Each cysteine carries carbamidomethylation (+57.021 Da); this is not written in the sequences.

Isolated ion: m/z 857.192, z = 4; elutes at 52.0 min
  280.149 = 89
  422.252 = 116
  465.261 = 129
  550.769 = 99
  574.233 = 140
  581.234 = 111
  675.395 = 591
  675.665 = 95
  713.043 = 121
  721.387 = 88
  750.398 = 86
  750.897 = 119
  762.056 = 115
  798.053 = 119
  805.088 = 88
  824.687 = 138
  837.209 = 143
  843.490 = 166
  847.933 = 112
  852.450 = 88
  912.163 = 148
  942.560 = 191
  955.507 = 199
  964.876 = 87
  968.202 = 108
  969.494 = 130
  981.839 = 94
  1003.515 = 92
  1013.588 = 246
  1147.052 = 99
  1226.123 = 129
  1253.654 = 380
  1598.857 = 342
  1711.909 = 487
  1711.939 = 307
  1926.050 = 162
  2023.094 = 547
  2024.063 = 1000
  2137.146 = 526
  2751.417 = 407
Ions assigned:
m/z 1253.654: y12
m/z 750.398: y14^2+ +FV
m/z 1598.857: y15 +V
m/z 713.043: y20^3+
m/z 762.056: y21^3+ +M(ox)
m/z 2751.417: y26
m/z 955.507: y27^3+ +I
m/z 675.395: b6
m/z 843.490: b8 +PA
m/z 942.560: b9 +V
m/z 1013.588: b10 +A
m/z 422.252: y4-18
m/z 1003.515: y19-17^2+
m/z 750.897: y14^2+ iso1
Peptide: DLHVPIPAVAEM(ox)NPNVNVFVPPRDGFSGPAPR
Confidence: very likely
Other possibilities: none
Calculated mass: 3424.7350 Da
Share of listed intensity explained: 38%
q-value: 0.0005
Measured neutral mass: 3424.739 Da

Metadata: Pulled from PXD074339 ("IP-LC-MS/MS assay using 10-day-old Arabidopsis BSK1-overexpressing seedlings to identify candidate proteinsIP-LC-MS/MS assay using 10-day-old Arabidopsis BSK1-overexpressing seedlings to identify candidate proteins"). Species sampled: Arabidopsis thaliana. Sample conditions: material: seedlings; time: 10 days; extract: anti-GFP immunoprecipitation. The digestion used trypsin. Recorded with CID fragmentation (instrument: timsTOF Pro).